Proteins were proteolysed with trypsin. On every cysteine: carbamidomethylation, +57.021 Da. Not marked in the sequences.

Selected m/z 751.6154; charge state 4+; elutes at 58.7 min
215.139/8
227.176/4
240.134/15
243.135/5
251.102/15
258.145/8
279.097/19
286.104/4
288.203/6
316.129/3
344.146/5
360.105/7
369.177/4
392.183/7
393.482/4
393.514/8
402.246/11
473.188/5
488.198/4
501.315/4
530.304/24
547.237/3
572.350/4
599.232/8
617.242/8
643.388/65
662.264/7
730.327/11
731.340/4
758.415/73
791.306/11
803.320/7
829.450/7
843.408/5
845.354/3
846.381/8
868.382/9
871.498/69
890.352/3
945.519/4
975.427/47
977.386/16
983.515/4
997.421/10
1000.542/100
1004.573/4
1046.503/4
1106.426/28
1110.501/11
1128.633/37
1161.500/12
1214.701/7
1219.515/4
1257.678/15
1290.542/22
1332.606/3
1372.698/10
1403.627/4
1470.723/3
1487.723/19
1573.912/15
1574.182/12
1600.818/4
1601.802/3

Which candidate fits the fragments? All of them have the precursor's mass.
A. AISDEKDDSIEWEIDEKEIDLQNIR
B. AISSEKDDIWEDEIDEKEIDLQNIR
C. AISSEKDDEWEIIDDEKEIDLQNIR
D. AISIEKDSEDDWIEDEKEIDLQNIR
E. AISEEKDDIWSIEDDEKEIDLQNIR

Result: C, AISSEKDDEWEIIDDEKEIDLQNIR.

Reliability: 99%
Fragment annotation:
internal EI-CO 215.139
internal II 227.176
internal EK-H2O 240.134
internal EI 243.135
internal EK 258.145
y(2) 288.203
internal EW 316.129
internal IDD 344.146
internal DDE 360.105
y(3) 402.246
internal IDDE 473.188
internal EKDD 488.198
y(4) 530.304
y(5) 643.388
y(6) 758.415
b(8) 846.381
y(7) 871.498
b(9) 975.427
y(8)-NH3 983.515
y(8) 1000.542
y(9) 1128.633
b(10) 1161.500
y(10) 1257.678
b(11) 1290.542
y(11) 1372.698
b(12) 1403.627
y(12)-NH3 1470.723
y(12) 1487.723
y(13) 1600.818